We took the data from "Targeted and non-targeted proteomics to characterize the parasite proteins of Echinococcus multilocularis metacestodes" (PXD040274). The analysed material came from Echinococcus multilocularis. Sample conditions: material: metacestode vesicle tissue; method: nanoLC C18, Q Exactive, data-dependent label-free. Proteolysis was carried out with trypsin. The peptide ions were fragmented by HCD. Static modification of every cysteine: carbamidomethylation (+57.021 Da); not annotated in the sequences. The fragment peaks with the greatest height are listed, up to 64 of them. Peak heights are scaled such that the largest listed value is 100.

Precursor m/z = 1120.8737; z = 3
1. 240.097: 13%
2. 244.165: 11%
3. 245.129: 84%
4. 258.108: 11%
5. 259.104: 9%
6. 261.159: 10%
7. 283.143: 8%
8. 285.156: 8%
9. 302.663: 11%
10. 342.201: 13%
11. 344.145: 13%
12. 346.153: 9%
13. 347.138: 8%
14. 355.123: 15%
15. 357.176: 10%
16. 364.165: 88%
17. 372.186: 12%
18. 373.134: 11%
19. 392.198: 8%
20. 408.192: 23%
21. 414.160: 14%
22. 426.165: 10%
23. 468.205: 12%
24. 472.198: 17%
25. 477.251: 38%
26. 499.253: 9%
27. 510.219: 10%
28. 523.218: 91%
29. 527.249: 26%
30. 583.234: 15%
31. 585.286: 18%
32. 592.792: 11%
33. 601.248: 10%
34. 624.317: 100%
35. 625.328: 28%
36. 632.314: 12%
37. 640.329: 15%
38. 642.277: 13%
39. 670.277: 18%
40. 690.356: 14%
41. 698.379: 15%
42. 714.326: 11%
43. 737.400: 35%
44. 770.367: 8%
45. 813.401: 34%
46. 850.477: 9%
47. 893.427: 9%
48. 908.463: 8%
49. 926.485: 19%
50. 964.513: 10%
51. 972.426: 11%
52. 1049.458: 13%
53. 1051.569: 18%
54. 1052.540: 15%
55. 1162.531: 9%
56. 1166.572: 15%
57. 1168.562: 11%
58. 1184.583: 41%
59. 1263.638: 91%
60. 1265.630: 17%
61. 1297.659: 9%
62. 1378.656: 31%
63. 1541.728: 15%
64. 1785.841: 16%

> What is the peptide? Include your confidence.
1. LVEQDLDISNGIMFPFYDPDSNLIFLCGK | 99%

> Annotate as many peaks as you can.
364.165,y3
477.251,y4
624.317,y5
737.400,y6
850.477,y7
964.513,y8
1051.569,y9
1166.572,y10
1263.638,y11
632.314,y11^2
1378.656,y12
1541.728,y13
1785.841,y15
893.427,y15^2
342.201,b3
585.286,b5
698.379,b6
813.401,b7
926.485,b8
1184.583,b11
1297.659,b12
346.153,y3-H2O
347.138,y3-NH3
1265.630,y22-H2O^2
908.463,b8-H2O
240.097,internal EQ-H2O
245.129,internal FP
258.108,internal EQ
259.104,internal SNG
261.159,internal IF
285.156,internal NGI
344.145,internal DLD
355.123,internal EQD-H2O
357.176,internal VEQ
372.186,internal ISNG
373.134,internal EQD
392.198,internal IMF
408.192,internal PFY
414.160,internal PDSN
426.165,internal FYD
523.218,internal PFYD
640.329,internal PDSNLI